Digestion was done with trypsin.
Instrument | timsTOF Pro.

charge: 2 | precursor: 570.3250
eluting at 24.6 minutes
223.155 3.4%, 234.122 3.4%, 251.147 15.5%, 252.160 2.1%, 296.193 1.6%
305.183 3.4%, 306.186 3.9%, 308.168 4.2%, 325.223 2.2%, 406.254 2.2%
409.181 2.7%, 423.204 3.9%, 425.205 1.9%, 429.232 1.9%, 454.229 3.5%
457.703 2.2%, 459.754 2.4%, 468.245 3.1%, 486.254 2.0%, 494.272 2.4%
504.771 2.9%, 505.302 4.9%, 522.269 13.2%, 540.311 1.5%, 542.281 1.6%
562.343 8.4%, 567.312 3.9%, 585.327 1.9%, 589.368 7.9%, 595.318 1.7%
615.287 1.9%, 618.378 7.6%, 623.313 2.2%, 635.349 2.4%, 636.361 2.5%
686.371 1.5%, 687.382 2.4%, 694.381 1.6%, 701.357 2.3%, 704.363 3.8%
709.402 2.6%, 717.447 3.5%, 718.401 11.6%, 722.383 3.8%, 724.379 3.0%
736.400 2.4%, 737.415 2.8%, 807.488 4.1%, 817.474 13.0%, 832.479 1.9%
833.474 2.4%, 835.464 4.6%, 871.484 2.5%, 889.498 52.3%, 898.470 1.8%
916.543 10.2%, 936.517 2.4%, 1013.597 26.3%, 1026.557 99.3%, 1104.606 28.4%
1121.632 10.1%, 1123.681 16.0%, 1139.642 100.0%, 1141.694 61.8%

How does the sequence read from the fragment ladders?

A neutral mass of 1138.635 Da follows from the precursor at m/z 570.3250 with charge 2+.

Stepping through the y ions from the C-terminus, beginning from water plus a proton (19.018):
y? 305.183: +286.165 = a stretch that the mass alone does not identify
y? 505.302: +200.119 = perhaps L/I + S, or T + V (order unknown)
y? 618.378: +113.076 = L/I
y? 717.447: +99.069 = V
y? 832.479: +115.032 = D
y? 889.498: +57.019 = G
y? 1026.557: +137.059 = H
From the last y ion to the whole peptide (MH+): 113.09 = L/I

b fragments, read from the N-terminus, starting with one proton (1.007):
b2 251.147: +250.140 = perhaps H + L/I (order unknown)
b3 308.168: +57.021 = G
b4 423.204: +115.036 = D
b5 522.269: +99.065 = V
b6 635.349: +113.080 = L/I
b7 736.400: +101.051 = T
b8 835.464: +99.064 = V
b9 936.517: +101.053 = T
Final b -> MH+ less water: 185.12 = perhaps G + K (order unknown)

Together the steps give LHGDVLTVT[185.12], with each open stretch written as its mass. I and L are not distinguished.

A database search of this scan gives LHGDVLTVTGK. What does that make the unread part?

GK accounts for the 185.12 gap (calc. 185.116).
The peptide's calculated mass is 1138.635 Da.

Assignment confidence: near certain, 99%
Annotation:
* 305.183 = y3
* 505.302 = y5
* 618.378 = y6
* 717.447 = y7
* 832.479 = y8
* 889.498 = y9
* 1026.557 = y10
* 251.147 = b2
* 308.168 = b3
* 423.204 = b4
* 522.269 = b5
* 635.349 = b6
* 736.400 = b7
* 835.464 = b8
* 936.517 = b9
* 871.484 = y9-18
* 504.771 = y10-18^2+
* 718.401 = b7-18
* 459.754 = b9-18^2+
* 223.155 = a2
* 494.272 = a5
* 1139.642 = p
* 409.181 = int HGDV
* 429.232 = int DVLT